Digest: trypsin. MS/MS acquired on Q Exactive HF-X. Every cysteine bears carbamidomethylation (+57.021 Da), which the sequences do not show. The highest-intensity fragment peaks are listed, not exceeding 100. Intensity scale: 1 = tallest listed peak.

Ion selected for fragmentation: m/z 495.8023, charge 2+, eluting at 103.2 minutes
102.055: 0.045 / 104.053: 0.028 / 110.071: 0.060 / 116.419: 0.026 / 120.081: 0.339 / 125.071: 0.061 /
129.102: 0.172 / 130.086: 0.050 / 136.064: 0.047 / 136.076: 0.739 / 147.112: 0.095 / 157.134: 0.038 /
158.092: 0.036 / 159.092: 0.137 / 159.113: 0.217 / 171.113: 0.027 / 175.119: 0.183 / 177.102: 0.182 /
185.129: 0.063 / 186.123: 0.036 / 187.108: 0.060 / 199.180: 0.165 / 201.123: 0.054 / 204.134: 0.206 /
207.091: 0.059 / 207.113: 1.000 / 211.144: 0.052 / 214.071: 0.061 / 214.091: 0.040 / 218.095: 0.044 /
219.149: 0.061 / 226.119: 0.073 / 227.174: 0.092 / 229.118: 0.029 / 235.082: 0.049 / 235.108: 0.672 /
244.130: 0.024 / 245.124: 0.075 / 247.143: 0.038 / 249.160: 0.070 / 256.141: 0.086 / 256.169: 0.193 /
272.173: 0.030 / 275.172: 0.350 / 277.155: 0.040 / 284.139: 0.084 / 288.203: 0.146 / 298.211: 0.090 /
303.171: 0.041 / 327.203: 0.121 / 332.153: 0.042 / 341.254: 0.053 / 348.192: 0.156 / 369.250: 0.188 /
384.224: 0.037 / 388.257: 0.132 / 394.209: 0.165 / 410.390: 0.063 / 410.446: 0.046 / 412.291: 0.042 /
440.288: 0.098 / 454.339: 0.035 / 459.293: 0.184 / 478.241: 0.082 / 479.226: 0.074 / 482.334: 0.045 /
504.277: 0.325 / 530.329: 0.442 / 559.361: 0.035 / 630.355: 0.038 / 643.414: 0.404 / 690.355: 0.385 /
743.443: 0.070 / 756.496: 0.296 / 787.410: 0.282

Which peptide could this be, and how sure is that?
- AYLLAALAGK [0.99]

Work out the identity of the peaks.
ion	m/z
y1-H2O	129.102
y1-NH3	130.086
immonium Y	136.076
y1	147.112
internal LA-CO	157.134
internal LA	185.129
y2-H2O	186.123
y2-NH3	187.108
internal LL-CO	199.180
y2	204.134
a2	207.113
internal LL	227.174
b2	235.108
internal YL-CO	249.160
y3	275.172
internal YL	277.155
internal LLA	298.211
internal AALA	327.203
b3	348.192
internal LLAA	369.250
y4	388.257
y5	459.293
y6	530.329
y7	643.414
y8	756.496